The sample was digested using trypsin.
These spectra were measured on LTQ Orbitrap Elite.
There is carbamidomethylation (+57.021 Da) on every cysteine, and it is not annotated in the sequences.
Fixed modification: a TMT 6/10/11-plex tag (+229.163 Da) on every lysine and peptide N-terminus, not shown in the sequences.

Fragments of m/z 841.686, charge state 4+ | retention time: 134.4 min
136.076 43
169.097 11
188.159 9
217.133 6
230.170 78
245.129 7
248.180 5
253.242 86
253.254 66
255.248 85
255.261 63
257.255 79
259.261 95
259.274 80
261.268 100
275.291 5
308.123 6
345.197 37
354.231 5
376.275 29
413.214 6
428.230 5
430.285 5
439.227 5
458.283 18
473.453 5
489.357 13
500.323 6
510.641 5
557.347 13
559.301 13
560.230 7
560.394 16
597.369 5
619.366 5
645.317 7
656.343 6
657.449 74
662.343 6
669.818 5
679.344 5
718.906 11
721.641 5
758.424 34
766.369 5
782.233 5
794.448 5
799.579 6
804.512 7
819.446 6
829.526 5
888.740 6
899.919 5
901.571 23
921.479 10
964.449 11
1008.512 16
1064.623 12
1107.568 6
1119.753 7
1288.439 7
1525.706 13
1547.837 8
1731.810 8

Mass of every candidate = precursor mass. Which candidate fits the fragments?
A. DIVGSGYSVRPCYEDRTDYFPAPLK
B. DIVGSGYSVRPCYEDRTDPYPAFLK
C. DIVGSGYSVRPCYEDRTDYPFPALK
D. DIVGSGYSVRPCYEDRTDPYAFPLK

DIVGSGYSVRPCYEDRTDYPFPALK, candidate C. Matched b and y ion counts: 14 for A, 14 for B, 16 for C and 13 for D.

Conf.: 0.99
Peak assignments:
  376.28 y(1)
  489.36 y(2)
  560.39 y(3)
  657.45 y(4)
  804.51 y(5)
  901.57 y(6)
  1064.62 y(7)
  718.91 y(10)^2
  345.20 b(1)
  458.28 b(2)
  557.35 b(3)
  758.42 b(6)
  921.48 b(7)
  1008.51 b(8)
  1107.57 b(9)
  964.45 b(15)^2
  430.29 a(2)
  308.12 SGY internal
  413.21 PFPA internal
  136.08 Imm-Y
  230.17 tag ion